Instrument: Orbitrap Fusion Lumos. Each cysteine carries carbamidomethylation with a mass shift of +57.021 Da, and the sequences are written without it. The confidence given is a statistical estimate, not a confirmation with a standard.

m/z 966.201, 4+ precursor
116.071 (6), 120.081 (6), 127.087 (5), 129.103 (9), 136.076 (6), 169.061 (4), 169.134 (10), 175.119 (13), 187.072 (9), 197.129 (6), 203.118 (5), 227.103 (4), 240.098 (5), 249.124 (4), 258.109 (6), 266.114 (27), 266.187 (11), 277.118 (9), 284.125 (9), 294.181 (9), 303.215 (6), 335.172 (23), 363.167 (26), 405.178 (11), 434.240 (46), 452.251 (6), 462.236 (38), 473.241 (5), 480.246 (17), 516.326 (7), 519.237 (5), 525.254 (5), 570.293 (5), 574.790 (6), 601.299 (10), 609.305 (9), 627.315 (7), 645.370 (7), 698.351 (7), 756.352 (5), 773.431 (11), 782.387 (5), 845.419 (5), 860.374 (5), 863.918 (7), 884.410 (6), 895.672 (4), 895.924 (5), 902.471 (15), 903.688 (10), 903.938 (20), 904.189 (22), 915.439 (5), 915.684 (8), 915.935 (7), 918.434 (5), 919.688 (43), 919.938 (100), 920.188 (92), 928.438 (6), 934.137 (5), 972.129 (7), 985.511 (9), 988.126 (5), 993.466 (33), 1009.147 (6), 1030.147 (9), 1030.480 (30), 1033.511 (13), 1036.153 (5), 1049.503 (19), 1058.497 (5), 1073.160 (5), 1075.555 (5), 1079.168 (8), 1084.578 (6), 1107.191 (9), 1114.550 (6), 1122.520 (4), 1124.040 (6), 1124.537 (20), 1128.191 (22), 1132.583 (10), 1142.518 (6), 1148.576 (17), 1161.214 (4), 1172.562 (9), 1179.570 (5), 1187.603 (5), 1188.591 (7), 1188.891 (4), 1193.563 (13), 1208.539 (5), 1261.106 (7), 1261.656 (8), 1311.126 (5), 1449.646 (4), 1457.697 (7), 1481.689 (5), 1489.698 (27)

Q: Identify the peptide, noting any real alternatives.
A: EGPPVFEQPEMTYEKLMEYGNMLVM(ox)EQENVKR (prob. 99%)

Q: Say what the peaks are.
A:
* 919.938 = y30(4+) 13C
* 920.188 = y30(4+) 13C2
* 919.688 = y30(4+)
* 462.236 = b5-H2O
* 993.466 = y24(3+)
* 1489.698 = y24(2+)
* 266.114 = b3-H2O
* 363.167 = b4-H2O
* 1128.191 = y27(3+)
* 1049.503 = y8
* 480.246 = b5
* 1148.576 = y9
* 902.471 = y7
* 1193.563 = y29(3+)
* 175.119 = y1
* 405.178 = FEQ internal
* 773.431 = y6
* 169.134 = PV-CO internal
* 601.299 = PVFEQ internal
* 284.125 = b3
* 187.072 = b2
* 277.118 = FE internal
* 609.305 = b6-H2O
* 985.511 = y8-CH4SO
* 294.181 = PPV internal
* 1261.656 = y10
* 1079.168 = y26(3+)
* 1457.697 = y24-CH4SO(2+)
* 645.370 = y5
* 627.315 = b6
* 863.918 = y14(2+)
* 516.326 = y4
* 698.351 = PPVFEQ internal
* 928.438 = y15(2+)
* 1084.578 = y9-CH4SO
* 197.129 = PV internal
* 136.076 = immonium Y
* 574.790 = y9(2+)
* 303.215 = y2
* 258.109 = EQ internal
* 1114.550 = y18(2+)
* 120.081 = immonium F
* 884.410 = b8
* 452.251 = a5
* 473.241 = PVFE internal
* 782.387 = y13(2+)
* 1311.126 = y21(2+)
* 525.254 = y8(2+)
* 570.293 = PPVFE internal
* 1036.153 = y25(3+)
* 756.352 = b7
* 240.098 = EQ-H2O internal
* 1161.214 = y28(3+)
* 249.124 = FE-CO internal
* 169.061 = b2-H2O
* 227.103 = PE internal